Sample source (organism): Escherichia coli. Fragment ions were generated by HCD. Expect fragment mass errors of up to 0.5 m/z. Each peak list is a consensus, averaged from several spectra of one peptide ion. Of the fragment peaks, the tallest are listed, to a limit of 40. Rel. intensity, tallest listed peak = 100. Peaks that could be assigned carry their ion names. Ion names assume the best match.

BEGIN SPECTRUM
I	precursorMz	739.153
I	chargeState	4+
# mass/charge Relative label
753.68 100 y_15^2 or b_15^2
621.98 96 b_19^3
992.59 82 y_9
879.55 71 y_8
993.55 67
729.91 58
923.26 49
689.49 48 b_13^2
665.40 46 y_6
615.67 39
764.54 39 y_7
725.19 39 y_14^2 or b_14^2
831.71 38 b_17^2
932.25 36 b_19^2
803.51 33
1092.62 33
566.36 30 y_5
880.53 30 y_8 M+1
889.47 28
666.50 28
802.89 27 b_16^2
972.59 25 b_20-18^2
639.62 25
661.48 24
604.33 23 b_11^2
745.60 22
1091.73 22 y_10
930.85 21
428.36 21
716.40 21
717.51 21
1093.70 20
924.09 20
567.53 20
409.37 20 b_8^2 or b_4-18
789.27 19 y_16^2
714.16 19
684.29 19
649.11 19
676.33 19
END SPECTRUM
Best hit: LANKPGVHIYNLGAGVGNSVLDVVNAFSK (prob. 0.99)
Monoisotopic mass: 2952.5821 Da
Explained intensity: 56%
Bonds covered: 10 of 28
Source protein: UDP-glucose 4-epimerase (galE, P09147)
Species: Escherichia coli